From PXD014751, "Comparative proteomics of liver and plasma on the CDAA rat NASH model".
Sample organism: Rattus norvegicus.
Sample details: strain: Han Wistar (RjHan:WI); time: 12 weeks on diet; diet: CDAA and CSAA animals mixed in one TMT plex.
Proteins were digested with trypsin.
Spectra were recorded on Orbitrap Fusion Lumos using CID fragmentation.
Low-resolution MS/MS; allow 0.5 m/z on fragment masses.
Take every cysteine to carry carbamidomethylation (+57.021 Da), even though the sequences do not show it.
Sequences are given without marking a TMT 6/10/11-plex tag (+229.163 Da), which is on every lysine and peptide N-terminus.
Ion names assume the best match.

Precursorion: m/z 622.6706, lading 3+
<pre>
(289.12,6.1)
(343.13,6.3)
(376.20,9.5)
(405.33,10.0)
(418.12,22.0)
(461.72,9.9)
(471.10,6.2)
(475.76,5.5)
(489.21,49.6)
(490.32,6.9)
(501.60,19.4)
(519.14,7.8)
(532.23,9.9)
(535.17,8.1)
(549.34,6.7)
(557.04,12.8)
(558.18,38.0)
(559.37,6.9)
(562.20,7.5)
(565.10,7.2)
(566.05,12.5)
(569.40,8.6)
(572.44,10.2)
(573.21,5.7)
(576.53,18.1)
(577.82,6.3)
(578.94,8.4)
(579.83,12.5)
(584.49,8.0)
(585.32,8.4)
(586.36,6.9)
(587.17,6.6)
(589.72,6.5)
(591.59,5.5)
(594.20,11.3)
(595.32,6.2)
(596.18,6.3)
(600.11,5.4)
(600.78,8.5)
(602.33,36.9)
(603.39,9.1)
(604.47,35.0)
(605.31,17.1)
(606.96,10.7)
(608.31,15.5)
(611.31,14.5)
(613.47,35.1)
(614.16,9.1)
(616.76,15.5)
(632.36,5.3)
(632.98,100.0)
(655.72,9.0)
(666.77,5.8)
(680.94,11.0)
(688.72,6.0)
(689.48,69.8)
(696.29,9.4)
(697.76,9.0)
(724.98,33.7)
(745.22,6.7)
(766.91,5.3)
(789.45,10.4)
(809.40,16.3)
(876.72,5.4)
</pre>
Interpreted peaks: 632.98 b9²⁺, 689.48 b10²⁺, 489.21 y4, 602.33 y5, 724.98 b11²⁺, 418.12 y3, 576.53 b8²⁺, 809.40 b5, 616.76 prec-H2O³⁺, 789.45 b12²⁺, 696.29 b4, 603.39 y5 isotope, 585.32 y5-NH3, 490.32 y4 isotope, 471.10 y4-H2O, 289.12 y2
Sequence: TFM(ox)ALLDNLLAENR
Conf.: highly likely, 90%
Modified residues: oxidation on M3 | Monoisotopic mass: 1864.9920 Da | Share of listed intensity explained: 45% | Bonds covered: 7 of 13 | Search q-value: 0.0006 | From protein: Cytochrome P450 2D1 (Cyp2d1, P10633) | Organism: Rattus norvegicus